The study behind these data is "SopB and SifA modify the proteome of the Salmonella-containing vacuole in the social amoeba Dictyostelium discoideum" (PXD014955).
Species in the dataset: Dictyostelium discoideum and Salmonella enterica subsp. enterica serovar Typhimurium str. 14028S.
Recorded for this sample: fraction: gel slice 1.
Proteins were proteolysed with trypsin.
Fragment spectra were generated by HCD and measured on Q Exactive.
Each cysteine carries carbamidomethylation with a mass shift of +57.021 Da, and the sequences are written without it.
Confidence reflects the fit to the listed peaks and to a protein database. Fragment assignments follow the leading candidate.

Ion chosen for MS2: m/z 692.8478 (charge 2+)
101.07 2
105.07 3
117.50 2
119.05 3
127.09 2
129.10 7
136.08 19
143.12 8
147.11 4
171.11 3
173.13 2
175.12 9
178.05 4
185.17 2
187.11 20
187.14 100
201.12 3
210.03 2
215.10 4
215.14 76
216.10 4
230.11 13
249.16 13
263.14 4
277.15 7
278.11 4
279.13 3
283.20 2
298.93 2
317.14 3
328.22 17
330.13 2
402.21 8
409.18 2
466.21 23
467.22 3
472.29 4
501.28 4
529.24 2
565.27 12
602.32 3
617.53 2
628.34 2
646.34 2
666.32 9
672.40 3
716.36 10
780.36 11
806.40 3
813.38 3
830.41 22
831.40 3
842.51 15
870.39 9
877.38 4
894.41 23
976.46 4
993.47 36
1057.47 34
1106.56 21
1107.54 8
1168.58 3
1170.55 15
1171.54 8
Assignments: 187.14 a2+ | 215.14 b2+ | 993.47 y9-CH4SO+ | 1057.47 y9+ | 894.41 y8+ | 466.21 y4+ | 830.41 y8-CH4SO+ | 1106.56 y10-CH4SO+ | 136.08 Imm-Y | 328.22 b3+ | 1170.55 y10+ | 249.16 internal IY-CO | 565.27 y5+ | 780.36 y7+ | 716.36 y7-CH4SO+ | 666.32 y6+ | 175.12 y1+ | 402.21 y4-CH4SO+ | 277.15 internal IY | 877.38 y8-NH3+ | 278.11 internal YN | 216.10 internal NT | 501.28 y5-CH4SO+ | 602.32 y6-CH4SO+ | 201.12 internal TV | 529.24 y9++ | 409.18 y3+ | 173.13 internal TV-CO
Proposed peptide: TIIYNNTVGSM[Oxidation]R
Conf.: almost certain, 99%
Mods: oxidation on M11
Molecular formula: C58H97N17O20S
Mass error: -0.4 ppm
Backbone bonds with an ion: 9 of 11
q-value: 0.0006
From protein: Guanine nucleotide-binding protein alpha-1 subunit (gpaA, P16894)
Protein positions: 74-85
Organism: Dictyostelium discoideum
Measured neutral mass: 1383.681 Da
Residues the ladder does not order: T1-I2, S10-M11